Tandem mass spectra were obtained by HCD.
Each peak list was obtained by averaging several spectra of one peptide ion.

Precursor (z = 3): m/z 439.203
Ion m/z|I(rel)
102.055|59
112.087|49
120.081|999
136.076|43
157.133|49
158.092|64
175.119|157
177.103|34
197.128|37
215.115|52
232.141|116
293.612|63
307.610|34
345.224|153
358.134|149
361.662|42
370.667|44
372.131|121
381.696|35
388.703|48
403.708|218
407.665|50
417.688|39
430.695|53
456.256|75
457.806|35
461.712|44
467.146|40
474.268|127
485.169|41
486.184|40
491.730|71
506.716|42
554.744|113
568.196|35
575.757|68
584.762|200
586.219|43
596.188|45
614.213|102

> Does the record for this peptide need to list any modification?
Yes, as follows: a potassium ion in place of a proton on E5.

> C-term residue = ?
R, that is, arginine.

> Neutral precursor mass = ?
Result 1314.587 Da; calc: (m/z − 1.00728) × 3.

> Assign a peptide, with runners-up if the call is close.
#1 FGEIEEVELGR and a potassium ion in place of a proton (+37.956 Da), position not fixed by the fragments - 99%

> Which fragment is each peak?
- y_1+, 175.119
- y_2+, 232.141
- y_3+, 345.224
- y_4+, 474.268
- y_8++, 491.730
- y_10++, 584.762
- y_1-NH3+, 158.092
- y_2-NH3+, 215.115
- y_4-H2O+, 456.256
- y_10-H2O++, 575.757
- a_2+, 177.103
- immonium E, 102.055
- immonium R-NH3, 112.087
- immonium F, 120.081

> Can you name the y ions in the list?
y1, y2, y3, y4, y8 and y10.